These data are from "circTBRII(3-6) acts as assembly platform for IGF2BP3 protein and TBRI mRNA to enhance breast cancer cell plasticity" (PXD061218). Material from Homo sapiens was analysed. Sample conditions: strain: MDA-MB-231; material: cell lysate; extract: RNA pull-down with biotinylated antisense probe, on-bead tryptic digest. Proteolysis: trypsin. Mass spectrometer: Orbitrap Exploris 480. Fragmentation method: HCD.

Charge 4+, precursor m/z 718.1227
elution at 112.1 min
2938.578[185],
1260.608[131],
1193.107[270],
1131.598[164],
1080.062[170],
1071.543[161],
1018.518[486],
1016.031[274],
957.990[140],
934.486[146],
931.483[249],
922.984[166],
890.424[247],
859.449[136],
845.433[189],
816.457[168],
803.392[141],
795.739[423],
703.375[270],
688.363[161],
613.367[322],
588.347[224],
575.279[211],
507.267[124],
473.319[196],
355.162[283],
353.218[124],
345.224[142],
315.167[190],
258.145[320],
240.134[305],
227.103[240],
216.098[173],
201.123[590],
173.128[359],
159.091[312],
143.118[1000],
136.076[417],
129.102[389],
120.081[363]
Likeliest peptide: GISLNPEQWSQLKEQISDIDDAVRK
Posterior probability: 99%
Also possible: none in contention
PTMs: none
Chemical formula: C124H201N35O43
Calculated monoisotopic mass: 2868.4618 Da
Error: -0.0 ppm
Protein's organism: Homo sapiens
Annotated peaks: 473.319 (y4) | 588.347 (y5) | 703.375 (y6) | 816.457 (y7) | 931.483 (y8) | 1018.518 (y9) | 1131.598 (y10) | 922.984 (y16++) | 1016.031 (y17++) | 1080.062 (y18++) | 1193.107 (y20++) | 795.739 (y20+++) | 258.145 (b3) | 129.102 (y1-H2O) | 1071.543 (y18-NH3++) | 240.134 (b3-H2O) | 353.218 (b4-H2O) | 143.118 (a2) | 173.128 (internal-IS-CO) | 201.123 (internal-IS) | 216.098 (internal-SQ) | 227.103 (internal-PE) | 315.167 (internal-SLN) | 355.162 (internal-PEQ) | 159.091 (immonium W)